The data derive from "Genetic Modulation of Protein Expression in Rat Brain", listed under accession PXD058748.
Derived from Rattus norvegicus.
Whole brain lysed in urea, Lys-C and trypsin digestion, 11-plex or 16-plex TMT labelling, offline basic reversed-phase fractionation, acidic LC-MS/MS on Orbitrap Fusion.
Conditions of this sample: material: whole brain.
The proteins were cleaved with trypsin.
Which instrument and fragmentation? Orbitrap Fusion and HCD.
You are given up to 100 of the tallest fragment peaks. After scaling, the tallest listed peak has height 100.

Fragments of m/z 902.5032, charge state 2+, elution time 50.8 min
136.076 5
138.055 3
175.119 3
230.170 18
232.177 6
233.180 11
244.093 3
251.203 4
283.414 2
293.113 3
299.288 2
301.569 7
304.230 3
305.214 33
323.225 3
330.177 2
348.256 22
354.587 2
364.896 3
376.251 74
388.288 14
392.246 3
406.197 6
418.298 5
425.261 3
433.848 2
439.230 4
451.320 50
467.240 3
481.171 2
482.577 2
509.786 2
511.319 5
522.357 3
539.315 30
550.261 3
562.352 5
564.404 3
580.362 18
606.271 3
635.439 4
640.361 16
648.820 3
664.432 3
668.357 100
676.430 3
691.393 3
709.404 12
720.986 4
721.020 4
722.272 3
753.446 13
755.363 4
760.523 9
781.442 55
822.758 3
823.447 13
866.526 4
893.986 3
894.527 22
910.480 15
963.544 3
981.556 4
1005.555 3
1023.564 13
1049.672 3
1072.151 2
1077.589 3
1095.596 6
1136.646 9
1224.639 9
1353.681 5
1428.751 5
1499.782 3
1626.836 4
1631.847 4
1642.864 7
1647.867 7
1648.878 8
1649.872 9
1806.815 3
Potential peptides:
  (+304.21)-AYEILSNEEK(+304.21) 0.99
Elemental formula: C68[13C]14H132N14[15N]4O26; Monoisotopic mass: 1802.9911 Da; Intensity explained: 73%; Bond coverage: 9 of 9; Protein: DnaJ homolog subfamily C member 16 (Dnajc16, Q5FVM7); Residues: 76-85; Protein's organism: Rattus norvegicus; Neutral mass: 1802.992 Da
Interpreted peaks:
m/z 136.076: Imm-Y
m/z 244.093: int NE
m/z 293.113: int YE
m/z 305.214: intact tag
m/z 348.256: a1
m/z 376.251: b1
m/z 406.197: int YEI
m/z 451.320: y1
m/z 511.319: a2
m/z 539.315: b2
m/z 562.352: y2-H2O
m/z 580.362: y2
m/z 640.361: a3
m/z 668.357: b3
m/z 691.393: y3-H2O
m/z 709.404: y3
m/z 753.446: a4
m/z 781.442: b4
m/z 823.447: y4
m/z 866.526: a5
m/z 893.986: precursor-NH3 2+
m/z 894.527: b5
m/z 910.480: y5
m/z 963.544: b6-H2O
m/z 981.556: b6
m/z 1005.555: y6-H2O
m/z 1023.564: y6
m/z 1077.589: b7-H2O
m/z 1095.596: b7
m/z 1136.646: y7
m/z 1224.639: b8
m/z 1353.681: b9
m/z 1428.751: y9